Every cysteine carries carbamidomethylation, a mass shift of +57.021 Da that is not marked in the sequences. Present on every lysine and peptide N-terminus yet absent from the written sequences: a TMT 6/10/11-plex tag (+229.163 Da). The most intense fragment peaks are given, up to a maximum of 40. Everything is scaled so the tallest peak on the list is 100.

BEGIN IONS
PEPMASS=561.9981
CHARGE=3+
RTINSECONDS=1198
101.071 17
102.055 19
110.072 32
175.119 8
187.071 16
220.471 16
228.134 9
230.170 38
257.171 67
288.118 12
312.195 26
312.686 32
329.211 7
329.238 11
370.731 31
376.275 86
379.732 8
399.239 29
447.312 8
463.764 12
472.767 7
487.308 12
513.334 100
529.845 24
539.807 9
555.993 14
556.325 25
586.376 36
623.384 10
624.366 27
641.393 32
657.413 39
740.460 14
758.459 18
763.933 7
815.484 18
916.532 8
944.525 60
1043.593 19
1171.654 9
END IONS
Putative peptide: VTGVATGEVQHK (99%)
PTMs: only the fixed ones; Elemental formula: C68[13C]8H128N18[15N]2O22; Error: +0.2 ppm; Intensity explained: 85%; Bonds covered: 10 of 11; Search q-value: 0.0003; Protein's organism: Oceanidesulfovibrio marinus; Peptide ends: one end was not made by the enzyme
Peaks accounted for:
- imm Q, 101.071
- imm E, 102.055
- imm H, 110.072
- int GE, 187.071
- int VQ, 228.134
- intact tag, 230.170
- y2 2+, 257.171
- int TGE, 288.118
- y3-NH3 2+, 312.686
- b1, 329.238
- y4 2+, 370.731
- y1, 376.275
- y6 2+, 463.764
- b3, 487.308
- y2, 513.334
- parent-H2O 3+, 555.993
- parent-NH3 3+, 556.325
- b4, 586.376
- y3-H2O, 623.384
- y3-NH3, 624.366
- y3, 641.393
- b5, 657.413
- y4, 740.460
- b6, 758.459
- b7, 815.484
- a8, 916.532
- b8, 944.525
- b9, 1043.593
- b10, 1171.654

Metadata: Species sampled: Oceanidesulfovibrio marinus. Recorded for this sample: run type: fraction series; strain: CS1; material: cells. Proteolytic enzyme: trypsin. Measured on Q Exactive Plus (HCD).